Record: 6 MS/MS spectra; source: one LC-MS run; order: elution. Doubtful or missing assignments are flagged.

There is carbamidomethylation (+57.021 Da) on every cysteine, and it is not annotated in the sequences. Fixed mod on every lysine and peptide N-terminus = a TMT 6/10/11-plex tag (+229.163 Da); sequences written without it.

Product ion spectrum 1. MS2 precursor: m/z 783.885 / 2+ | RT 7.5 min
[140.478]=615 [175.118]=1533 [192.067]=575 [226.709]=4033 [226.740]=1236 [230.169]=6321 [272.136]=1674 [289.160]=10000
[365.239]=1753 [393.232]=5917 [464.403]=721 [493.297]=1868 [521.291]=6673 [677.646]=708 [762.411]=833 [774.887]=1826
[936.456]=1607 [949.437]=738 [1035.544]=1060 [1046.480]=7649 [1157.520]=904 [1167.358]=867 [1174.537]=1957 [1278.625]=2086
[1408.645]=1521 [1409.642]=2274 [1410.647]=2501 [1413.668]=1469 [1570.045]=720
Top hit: YQPGSSSVQDNR (very strong)
What each peak is:
175.12: y1
230.17: intact tag
272.14: y2-NH3
289.16: y2
365.24: a1
393.23: b1
493.30: a2
521.29: b2
774.89: prec-H2O++
936.46: b7
949.44: y9
1046.48: y10
1157.52: y11-NH3
1174.54: y11
1278.63: b10

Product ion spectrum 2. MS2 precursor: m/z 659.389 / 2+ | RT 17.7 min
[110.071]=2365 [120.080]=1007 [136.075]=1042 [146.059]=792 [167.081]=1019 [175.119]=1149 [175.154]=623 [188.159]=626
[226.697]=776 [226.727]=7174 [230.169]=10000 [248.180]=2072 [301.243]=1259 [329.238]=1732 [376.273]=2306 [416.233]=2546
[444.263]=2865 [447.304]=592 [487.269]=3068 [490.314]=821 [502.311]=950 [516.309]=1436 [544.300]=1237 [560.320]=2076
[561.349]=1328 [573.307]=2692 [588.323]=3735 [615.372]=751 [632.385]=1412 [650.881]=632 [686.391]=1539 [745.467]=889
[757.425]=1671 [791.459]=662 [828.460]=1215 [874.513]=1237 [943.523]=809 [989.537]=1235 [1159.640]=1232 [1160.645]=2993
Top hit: VDELAANK (very strong)
What each peak is:
230.17: intact tag
301.24: a1
329.24: b1
376.27: y1
444.26: b2
490.31: y2
561.35: y3
573.31: b3
615.37: y4-NH3
632.39: y4
650.88: prec-NH3++
686.39: b4
745.47: y5
757.43: b5
828.46: b6
874.51: y6
989.54: y7

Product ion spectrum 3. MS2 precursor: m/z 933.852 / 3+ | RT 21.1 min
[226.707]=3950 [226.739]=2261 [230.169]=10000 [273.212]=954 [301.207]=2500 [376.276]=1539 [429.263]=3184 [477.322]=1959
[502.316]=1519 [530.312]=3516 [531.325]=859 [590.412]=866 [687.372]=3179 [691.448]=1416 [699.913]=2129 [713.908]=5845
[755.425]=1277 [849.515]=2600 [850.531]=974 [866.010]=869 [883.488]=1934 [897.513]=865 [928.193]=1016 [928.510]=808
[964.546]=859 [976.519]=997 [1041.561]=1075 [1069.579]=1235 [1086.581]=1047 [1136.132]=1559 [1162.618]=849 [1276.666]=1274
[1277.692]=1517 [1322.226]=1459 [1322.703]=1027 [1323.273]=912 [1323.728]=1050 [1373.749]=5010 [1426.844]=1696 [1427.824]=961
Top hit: AQTPQQWKPPSQDSATLTK (very strong)
What each peak is:
230.17: y2-H2O++
273.21: a1
301.21: b1
376.28: y1
429.26: b2
477.32: y2
502.32: a3
530.31: b3
590.41: y3
687.37: y11++
691.45: y4
713.91: b8++
755.43: b5
849.52: y6
850.53: y6 isotope
866.01: y12++
883.49: b6
897.51: internal PQQWK
928.19: prec-NH3+++
964.55: y7
1041.56: a7
1069.58: b7
1162.62: y9-NH3
1276.67: y10
1373.75: y11
1426.84: b8
1427.82: b8 isotope

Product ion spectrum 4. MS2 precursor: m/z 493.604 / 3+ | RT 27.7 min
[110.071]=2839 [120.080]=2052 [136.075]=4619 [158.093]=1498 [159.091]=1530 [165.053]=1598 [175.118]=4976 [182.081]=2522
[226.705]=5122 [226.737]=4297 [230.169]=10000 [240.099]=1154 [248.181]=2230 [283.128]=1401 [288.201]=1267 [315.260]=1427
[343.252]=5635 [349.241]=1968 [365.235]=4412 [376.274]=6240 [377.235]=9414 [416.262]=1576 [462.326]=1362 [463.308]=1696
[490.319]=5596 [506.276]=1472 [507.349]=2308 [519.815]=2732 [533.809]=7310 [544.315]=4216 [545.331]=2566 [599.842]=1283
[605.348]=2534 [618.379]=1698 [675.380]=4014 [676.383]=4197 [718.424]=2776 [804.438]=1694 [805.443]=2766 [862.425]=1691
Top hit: FLQGEMQQLR (very strong)
What each peak is:
120.08: imm(F)
158.09: y1-NH3
175.12: y1
230.17: intact tag
288.20: y2
349.24: a1
377.24: b1
416.26: y3
462.33: a2
490.32: b2
544.32: y4
618.38: b3
804.44: b5

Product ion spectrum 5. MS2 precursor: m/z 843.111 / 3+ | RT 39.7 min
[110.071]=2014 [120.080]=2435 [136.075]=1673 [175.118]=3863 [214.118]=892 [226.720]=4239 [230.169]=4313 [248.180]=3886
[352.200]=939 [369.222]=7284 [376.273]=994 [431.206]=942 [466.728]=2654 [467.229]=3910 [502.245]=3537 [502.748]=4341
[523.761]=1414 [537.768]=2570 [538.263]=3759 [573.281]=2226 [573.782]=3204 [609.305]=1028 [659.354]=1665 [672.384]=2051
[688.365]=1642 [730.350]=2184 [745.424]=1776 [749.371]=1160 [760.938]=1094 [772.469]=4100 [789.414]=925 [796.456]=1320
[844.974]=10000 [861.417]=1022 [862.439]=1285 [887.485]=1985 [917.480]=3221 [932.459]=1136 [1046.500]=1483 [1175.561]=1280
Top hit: TQAESDAAAAAVVAATVVSTDPPR (weak)
What each peak is:
175.12: y1
214.12: internal AAA
230.17: intact tag
352.20: y3-NH3
369.22: y3
467.23: y4-NH3
659.35: b4
861.42: b6
932.46: b7

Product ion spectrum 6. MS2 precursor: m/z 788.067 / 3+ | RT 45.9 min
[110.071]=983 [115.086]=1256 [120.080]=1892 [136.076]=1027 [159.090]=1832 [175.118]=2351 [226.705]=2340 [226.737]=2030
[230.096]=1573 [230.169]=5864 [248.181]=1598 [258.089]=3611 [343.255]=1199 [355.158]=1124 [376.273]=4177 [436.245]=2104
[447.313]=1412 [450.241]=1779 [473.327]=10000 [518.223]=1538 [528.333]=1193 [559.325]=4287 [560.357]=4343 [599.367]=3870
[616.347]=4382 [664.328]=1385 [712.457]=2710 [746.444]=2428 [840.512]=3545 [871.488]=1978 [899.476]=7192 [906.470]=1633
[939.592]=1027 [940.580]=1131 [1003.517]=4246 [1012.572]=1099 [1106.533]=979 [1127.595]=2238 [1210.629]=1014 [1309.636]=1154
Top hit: LTDGPWIDTMPCWSPK (very strong)
What each peak is:
159.09: imm(W)
230.10: internal PC-CO
230.17: intact tag
258.09: internal PC
343.26: b1
376.27: y1
473.33: y2
559.33: b3
560.36: y3
616.35: b4
746.44: y4
871.49: a6
899.48: b6
906.47: y5
1003.52: y6
1012.57: b7
1127.60: b8
1210.63: b9-H2O
Probable co-eluting peptide: LANALQVLTTSNQLSSSLDR, 3+, precursor 787.43. Ions: y1 175.12, b3 528.33, b4 599.37, y6 664.33, b5 712.46, b6 840.51, y10 1106.53

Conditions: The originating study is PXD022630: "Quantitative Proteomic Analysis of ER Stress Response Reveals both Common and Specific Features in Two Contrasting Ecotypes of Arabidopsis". Sample origin: Arabidopsis thaliana. Sample conditions: material: whole seedlings. Cleavage enzyme: trypsin. Data were collected with HCD fragmentation on Q Exactive.